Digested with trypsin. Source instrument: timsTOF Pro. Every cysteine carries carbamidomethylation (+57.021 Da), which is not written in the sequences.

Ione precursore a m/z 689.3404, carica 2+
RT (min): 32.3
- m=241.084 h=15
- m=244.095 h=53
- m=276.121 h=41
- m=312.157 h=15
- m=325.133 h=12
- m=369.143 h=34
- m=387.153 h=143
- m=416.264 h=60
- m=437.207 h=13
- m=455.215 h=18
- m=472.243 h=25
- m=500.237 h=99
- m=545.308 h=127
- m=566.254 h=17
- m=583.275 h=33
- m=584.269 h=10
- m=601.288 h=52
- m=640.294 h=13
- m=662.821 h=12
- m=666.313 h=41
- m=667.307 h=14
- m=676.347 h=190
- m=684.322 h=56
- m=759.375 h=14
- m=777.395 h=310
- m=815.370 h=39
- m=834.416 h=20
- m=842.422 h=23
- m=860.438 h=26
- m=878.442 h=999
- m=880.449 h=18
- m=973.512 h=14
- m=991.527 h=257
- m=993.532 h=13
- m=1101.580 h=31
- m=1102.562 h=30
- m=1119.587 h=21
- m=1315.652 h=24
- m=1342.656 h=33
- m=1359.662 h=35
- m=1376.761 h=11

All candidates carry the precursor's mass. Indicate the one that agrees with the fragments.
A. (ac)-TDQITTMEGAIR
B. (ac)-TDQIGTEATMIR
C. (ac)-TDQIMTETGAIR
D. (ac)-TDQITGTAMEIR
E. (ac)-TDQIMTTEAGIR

The answer is A.

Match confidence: 99%
Peaks accounted for: y8 at 878.442, y7 at 777.395, y9 at 991.527, y6 at 676.347, b3 at 387.153, y5 at 545.308, b4 at 500.237, y4 at 416.264, b6-H2O at 684.322, int. DQ at 244.095, b5 at 601.288, b7-H2O at 815.370, b3-H2O at 369.143, b5-H2O at 583.275, y10-H2O at 1101.580, y10-NH3 at 1102.562, y8-H2O at 860.438, a4 at 472.243, y10 at 1119.587, b2-H2O at 241.084, y9-H2O at 973.512